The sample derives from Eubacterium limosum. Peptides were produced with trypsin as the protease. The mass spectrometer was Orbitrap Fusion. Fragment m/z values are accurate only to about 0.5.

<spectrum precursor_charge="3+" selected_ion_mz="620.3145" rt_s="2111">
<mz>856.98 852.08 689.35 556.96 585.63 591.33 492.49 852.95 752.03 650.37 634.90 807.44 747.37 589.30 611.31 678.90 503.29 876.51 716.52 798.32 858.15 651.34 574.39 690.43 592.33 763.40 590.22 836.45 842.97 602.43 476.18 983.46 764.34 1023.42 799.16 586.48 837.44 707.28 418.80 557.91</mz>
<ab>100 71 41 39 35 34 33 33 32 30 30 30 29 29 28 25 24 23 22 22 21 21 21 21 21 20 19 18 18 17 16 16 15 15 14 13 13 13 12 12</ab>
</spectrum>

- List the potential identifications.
  * GVAEAYGVEFFDAGTVVK (99%)

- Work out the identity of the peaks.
  418.80 = y8++ | 492.49 = y9++ | 503.29 = y5 | 556.96 = y10++ | 574.39 = y6 | 585.63 = b11++ | 591.33 = b6 | 634.90 = y12++ | 678.90 = b13++ | 689.35 = y7 | 690.43 = y7 iso1 | 707.28 = b14++ or y13-H2O++ | 716.52 = y13++ | 747.37 = b8 | 752.03 = y14++ | 807.44 = b16++ or y15-H2O++ | 836.45 = y8 | 837.44 = y8 iso1 | 842.97 = y16-H2O++ | 852.08 = y16++ | 856.98 = b17++ | 876.51 = b9 | 983.46 = y9 | 1023.42 = b10

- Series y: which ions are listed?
  y5, y6, y7, y8, y9, y10, y12, y13, y14 and y16.

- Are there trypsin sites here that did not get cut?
  Missed sites: 0.

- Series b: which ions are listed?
  b6, b8, b9, b10, b11, b13 and b17.

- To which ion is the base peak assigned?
  The peak at m/z 856.98 is the ion b17++, which here means the first 17 residues (GVAEAYGVEFFDAGTVV), charge 2+.